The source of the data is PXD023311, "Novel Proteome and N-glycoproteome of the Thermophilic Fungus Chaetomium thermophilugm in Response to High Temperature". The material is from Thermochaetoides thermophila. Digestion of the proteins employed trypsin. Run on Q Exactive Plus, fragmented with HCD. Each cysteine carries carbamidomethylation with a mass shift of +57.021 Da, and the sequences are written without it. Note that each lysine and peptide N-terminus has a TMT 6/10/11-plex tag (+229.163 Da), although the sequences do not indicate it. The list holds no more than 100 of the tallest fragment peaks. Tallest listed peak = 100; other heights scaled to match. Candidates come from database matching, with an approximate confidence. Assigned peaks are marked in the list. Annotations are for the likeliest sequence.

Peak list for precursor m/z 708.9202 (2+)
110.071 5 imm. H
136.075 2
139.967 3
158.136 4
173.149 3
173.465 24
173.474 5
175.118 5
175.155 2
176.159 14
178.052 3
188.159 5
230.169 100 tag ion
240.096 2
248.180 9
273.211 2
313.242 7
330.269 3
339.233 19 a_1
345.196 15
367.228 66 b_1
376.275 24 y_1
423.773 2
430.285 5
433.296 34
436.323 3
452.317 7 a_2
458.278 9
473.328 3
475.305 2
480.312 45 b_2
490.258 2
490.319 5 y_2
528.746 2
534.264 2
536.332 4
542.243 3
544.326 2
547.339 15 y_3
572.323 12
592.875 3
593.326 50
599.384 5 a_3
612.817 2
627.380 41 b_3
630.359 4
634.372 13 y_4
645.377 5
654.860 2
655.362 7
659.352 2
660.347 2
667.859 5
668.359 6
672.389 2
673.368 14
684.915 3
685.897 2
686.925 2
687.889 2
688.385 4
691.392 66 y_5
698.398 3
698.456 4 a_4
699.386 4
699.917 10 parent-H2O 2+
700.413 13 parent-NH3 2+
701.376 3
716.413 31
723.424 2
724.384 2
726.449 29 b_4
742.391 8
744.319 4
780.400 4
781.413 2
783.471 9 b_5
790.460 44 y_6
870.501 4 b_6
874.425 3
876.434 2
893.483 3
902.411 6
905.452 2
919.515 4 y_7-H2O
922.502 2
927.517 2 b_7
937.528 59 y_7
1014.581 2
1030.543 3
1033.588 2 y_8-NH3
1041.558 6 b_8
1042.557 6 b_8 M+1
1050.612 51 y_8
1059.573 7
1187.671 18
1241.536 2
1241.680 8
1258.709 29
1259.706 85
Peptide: HLFVGSGNK
Certainty: 99%
Modified residues: only the fixed ones | Chemical formula: C59[13C]8H107N15[15N]2O16 | Calculated monoisotopic mass: 1415.8291 Da | Cleavages seen: 8 of 8 | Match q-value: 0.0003 | Protein's organism: Chaetomium thermophilum | Stretches of unproven order: none